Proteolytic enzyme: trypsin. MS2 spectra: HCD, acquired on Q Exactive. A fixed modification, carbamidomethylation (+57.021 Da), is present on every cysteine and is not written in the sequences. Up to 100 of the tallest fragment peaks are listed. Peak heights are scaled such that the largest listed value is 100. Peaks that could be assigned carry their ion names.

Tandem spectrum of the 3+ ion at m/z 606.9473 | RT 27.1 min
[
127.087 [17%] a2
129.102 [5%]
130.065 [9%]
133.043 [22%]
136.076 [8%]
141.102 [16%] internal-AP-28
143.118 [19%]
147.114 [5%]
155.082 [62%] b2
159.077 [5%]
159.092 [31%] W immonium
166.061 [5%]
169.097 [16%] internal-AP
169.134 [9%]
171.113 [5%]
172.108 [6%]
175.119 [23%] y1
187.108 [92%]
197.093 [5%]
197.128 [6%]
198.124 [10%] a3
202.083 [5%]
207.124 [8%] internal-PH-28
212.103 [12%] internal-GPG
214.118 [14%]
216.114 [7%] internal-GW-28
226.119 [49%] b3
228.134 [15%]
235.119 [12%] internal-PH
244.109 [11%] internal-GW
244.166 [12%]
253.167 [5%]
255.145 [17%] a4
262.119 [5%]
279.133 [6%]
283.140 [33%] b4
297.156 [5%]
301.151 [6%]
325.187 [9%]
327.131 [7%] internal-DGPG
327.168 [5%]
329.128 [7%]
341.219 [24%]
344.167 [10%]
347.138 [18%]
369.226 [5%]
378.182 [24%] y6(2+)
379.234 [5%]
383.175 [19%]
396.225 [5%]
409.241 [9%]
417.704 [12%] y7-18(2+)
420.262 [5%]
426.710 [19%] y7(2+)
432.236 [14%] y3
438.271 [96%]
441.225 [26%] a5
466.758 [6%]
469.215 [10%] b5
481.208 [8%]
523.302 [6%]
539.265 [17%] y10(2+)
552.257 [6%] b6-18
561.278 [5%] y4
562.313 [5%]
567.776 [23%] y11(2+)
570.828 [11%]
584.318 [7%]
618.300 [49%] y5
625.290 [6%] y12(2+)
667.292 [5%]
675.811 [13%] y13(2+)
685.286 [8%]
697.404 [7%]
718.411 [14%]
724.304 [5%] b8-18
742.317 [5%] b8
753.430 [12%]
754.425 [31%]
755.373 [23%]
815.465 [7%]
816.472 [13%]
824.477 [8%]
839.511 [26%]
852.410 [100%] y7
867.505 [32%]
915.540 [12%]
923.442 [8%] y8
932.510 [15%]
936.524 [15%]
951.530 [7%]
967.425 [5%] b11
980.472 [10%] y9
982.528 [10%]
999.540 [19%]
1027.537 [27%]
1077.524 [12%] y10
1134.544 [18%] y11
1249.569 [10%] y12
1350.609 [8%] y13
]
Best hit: PGAGWTDGPGAPHGEAWR
P(correct): 0.99
Elemental formula: C81H111N25O24
Theoretical neutral mass: 1817.8234 Da
Mass error: -1.8 ppm
Matched intensity: 47%
Cleavages seen: 15 of 17
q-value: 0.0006